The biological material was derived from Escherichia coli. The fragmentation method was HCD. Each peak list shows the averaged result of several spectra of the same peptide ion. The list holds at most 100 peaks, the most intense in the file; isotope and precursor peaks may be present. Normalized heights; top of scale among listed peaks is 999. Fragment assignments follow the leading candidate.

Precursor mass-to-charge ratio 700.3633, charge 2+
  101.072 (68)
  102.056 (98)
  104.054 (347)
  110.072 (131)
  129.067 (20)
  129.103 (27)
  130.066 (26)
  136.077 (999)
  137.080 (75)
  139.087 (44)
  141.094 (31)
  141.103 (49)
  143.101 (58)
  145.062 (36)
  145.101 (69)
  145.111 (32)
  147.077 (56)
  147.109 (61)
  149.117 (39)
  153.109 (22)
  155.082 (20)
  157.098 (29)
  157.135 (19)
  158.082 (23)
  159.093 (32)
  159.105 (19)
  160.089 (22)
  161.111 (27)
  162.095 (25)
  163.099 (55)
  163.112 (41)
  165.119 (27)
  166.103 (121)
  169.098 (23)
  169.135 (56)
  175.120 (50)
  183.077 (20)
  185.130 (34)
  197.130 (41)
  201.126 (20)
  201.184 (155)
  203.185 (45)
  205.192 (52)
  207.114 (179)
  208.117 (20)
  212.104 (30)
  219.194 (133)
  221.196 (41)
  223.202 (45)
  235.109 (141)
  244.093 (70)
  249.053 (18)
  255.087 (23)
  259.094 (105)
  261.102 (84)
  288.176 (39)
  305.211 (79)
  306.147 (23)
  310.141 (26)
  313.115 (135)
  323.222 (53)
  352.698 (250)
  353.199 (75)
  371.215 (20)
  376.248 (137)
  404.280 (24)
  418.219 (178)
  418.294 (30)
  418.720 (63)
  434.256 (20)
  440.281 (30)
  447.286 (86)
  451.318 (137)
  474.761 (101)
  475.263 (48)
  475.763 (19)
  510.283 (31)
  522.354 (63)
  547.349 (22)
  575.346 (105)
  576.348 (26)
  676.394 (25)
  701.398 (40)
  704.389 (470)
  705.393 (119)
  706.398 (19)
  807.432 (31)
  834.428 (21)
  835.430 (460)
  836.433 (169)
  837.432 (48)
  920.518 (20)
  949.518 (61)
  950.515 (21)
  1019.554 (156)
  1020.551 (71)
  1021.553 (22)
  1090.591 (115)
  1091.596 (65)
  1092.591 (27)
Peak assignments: 101.072 is Imm-Q, 102.056 is Imm-E, 104.054 is Imm-M, 129.067 is y2-H2O, 136.077 is Imm-Y, 137.080 is Imm-Y isotope, 147.077 is y2, 157.135 is int. LA-CO, 185.130 is int. LA, 207.114 is int. AY-CO, 208.117 is int. AY-CO isotope, 235.109 is int. AY, 305.211 is cleaved tag, 306.147 is int. AAY, 310.141 is y3, 376.248 is b1, 447.286 is b2, 547.349 is a3, 575.346 is b3, 576.348 is b3 isotope, 676.394 is a4, 704.389 is b4, 705.393 is b4 isotope, 706.398 is b4 2nd isotope, 807.432 is a5, 835.430 is b5, 836.433 is b5 isotope, 837.432 is b5 2nd isotope, 1019.554 is b7, 1020.551 is b7 isotope, 1021.553 is b7 2nd isotope, 1090.591 is b8, 1091.596 is b8 isotope, 1092.591 is b8 2nd isotope
Proposed peptide: [iTRAQ8plex]-AAQEMLAAYAG [almost certain]
Molecular formula: C54[13C]7H98N15[15N]O19S; Share of listed intensity explained: 55%; Organism: Escherichia coli; Stretches of unproven order: L6-A7, A10-G11